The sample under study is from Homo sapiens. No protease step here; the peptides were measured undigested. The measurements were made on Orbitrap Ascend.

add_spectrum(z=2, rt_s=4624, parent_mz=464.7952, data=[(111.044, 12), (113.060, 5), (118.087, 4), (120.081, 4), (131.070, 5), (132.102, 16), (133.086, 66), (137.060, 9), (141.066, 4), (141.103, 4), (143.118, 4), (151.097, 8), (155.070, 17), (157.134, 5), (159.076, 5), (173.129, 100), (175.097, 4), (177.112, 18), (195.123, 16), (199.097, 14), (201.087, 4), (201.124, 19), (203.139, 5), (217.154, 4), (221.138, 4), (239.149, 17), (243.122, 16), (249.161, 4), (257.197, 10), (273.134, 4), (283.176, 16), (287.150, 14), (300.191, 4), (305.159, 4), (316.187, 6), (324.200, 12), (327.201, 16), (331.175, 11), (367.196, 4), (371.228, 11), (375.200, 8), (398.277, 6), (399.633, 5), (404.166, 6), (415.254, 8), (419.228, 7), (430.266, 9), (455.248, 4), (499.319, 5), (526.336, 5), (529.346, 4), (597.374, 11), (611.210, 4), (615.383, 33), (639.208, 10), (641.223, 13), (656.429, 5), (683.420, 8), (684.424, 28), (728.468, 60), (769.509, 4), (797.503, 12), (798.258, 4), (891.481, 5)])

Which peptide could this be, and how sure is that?
SLIGKVQAL, probability 0.99

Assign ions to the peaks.
132.102 [y1]; 173.129 [a2]; 201.124 [b2]; 203.139 [y2]; 371.228 [b4]; 398.277 [internal-IGKV]; 430.266 [y4]; 499.319 [b5]; 615.383 [y6]; 728.468 [y7]

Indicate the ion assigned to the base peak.
Ion: a2. m/z: 173.129. Corresponds to the first 2 residues (SL), charge 1+, minus CO.

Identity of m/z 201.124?
The peak at m/z 201.124 comes from b2, that is, the first 2 residues (SL), charge 1+.

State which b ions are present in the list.
b2, b4 and b5.